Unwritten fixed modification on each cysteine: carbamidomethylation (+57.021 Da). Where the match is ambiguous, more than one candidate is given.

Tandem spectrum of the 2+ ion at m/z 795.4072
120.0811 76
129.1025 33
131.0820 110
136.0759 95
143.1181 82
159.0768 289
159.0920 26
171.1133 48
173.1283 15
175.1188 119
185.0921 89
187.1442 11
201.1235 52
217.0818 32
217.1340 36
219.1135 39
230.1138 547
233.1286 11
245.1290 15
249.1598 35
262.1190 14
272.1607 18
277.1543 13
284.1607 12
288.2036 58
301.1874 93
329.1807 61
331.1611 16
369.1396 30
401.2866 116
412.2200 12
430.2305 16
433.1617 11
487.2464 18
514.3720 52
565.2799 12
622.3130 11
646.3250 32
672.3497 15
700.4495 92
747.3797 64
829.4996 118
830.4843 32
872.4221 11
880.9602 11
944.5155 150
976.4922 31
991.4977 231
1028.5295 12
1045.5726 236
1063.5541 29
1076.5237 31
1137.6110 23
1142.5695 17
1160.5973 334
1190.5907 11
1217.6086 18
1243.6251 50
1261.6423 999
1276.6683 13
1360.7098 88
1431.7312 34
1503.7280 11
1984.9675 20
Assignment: SAAVTDTDEWILIR - 90%
Mods: none
Calculated mass: 1588.8097 Da
Mass error: -6.2 ppm
Cleavages seen: 12 of 13
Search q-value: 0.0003
Protein match: ER membrane protein complex subunit 1 (SMACR_01299, A0A8S8ZUR7)
Protein positions: 397-410
Order taken from the database: S1-A2
Explained peaks:
| m/z | ion |
|---|---|
| 131.0820 | a2 |
| 143.1181 | int AV-CO |
| 159.0768 | b2 |
| 159.0920 | immonium W |
| 171.1133 | int AV |
| 173.1283 | int VT-CO |
| 175.1188 | y1 |
| 201.1235 | int VT |
| 217.0818 | int TD |
| 230.1138 | b3 |
| 272.1607 | int AVT |
| 288.2036 | y2 |
| 301.1874 | a4 |
| 329.1807 | b4 |
| 401.2866 | y3 |
| 412.2200 | b5-H2O |
| 430.2305 | b5 |
| 514.3720 | y4 |
| 622.3130 | y10-H2O(2+) |
| 672.3497 | y11-NH3(2+) |
| 700.4495 | y5 |
| 829.4996 | y6 |
| 944.5155 | y7 |
| 1045.5726 | y8 |
| 1160.5973 | y9 |
| 1243.6251 | y10-H2O |
| 1261.6423 | y10 |
| 1360.7098 | y11 |

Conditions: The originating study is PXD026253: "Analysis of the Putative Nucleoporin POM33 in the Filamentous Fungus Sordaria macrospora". Sample source (organism): Sordaria macrospora. Experimental condition: material: mycelium; medium: biomalt maize medium (BMM), liquid; time: 3 days growth; extract: anti-TagRFP-T pulldown, in-gel tryptic digest. enzyme=trypsin. The mass spectrometer was Q Exactive HF. These are deconvoluted peaks, so an ion of higher charge, the precursor included, can appear at its 1+ m/z.